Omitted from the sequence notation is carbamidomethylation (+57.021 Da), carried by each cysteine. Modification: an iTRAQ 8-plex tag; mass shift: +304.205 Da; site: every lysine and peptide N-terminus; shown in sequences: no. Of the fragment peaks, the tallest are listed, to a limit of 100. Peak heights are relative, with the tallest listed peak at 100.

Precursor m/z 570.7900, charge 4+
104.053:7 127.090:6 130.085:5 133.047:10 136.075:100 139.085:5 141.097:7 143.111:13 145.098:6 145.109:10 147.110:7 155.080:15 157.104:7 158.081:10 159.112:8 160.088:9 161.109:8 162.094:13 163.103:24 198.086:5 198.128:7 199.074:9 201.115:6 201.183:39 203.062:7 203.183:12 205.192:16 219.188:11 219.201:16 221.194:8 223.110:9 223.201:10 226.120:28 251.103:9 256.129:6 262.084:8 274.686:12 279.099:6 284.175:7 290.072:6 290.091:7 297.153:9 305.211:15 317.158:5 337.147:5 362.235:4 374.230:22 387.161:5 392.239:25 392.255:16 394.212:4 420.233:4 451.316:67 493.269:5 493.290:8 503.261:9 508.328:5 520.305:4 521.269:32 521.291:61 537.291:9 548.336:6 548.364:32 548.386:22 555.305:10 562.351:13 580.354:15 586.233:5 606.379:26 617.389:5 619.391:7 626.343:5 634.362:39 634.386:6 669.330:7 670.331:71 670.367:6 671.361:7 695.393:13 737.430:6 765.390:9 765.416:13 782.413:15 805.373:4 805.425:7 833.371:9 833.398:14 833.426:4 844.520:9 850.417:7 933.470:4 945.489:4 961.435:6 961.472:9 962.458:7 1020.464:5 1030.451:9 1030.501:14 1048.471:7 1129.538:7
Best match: SYDYQSVCEPGAAPK
Certainty: 99%
Mods: only the fixed ones
Calculated mass: 2279.1354 Da
Explained intensity: 32%
Bond coverage: 10 of 14
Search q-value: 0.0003
Assignments: 136.075 is imm(Y), 274.686 is y2++, 297.153 is PGAA internal, 305.211 is tag ion, 374.230 is y5++, 392.239 is b1+, 451.316 is y1+, 537.291 is b2-H2O+, 548.364 is y2+, 555.305 is b2+, 670.331 is b3+, 833.398 is b4+, 844.520 is y6+, 961.472 is b5+, 1048.471 is b6+, 1129.538 is b7-H2O+

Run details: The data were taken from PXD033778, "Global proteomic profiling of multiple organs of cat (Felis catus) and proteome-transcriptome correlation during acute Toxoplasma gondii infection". Sampled organism(s): Felis catus. Sample conditions: time: 7 days post-infection. Cleavage enzyme: trypsin. What were the spectra measured on? TripleTOF 5600.